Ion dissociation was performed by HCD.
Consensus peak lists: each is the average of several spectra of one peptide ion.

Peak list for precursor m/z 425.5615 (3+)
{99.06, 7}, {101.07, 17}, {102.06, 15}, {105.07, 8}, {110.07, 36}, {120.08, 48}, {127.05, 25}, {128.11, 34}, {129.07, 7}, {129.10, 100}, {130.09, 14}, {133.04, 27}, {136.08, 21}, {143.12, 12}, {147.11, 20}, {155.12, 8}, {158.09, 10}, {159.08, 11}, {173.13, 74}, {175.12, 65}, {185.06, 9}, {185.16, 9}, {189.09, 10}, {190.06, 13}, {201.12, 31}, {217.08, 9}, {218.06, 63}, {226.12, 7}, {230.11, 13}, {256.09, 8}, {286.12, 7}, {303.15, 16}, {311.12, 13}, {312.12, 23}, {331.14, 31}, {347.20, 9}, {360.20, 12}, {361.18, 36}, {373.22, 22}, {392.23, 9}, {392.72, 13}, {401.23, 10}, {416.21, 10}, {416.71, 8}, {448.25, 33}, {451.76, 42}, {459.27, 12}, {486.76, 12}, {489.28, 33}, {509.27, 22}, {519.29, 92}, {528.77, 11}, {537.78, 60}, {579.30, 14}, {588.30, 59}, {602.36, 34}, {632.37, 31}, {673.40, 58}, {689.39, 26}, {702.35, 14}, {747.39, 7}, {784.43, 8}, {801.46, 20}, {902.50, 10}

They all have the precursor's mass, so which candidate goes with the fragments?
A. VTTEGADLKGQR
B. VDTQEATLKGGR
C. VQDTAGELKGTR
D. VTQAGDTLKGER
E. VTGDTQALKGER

E
Totals of matched b and y ions: 6 for A, 2 for B, 2 for C, 7 for D and 13 for E.

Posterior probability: 0.99
Ion assignments: 101.07 immonium Q | 102.06 immonium E | 158.09 y1-NH3+ | 159.08 internal-TG | 173.13 a2+ | 175.12 y1+ | 189.09 internal-DT-CO | 201.12 b2+ | 217.08 internal-DT | 230.11 internal-TQ | 361.18 y3+ | 392.23 y7-H2O++ | 392.72 y7-NH3++ | 401.23 y7++ | 451.76 y8++ | 489.28 y4+ | 509.27 y9++ | 528.77 y10-H2O++ | 537.78 y10++ | 579.30 y11-H2O++ | 588.30 y11++ | 602.36 y5+ | 673.40 y6+ | 784.43 y7-NH3+ | 801.46 y7+ | 902.50 y8+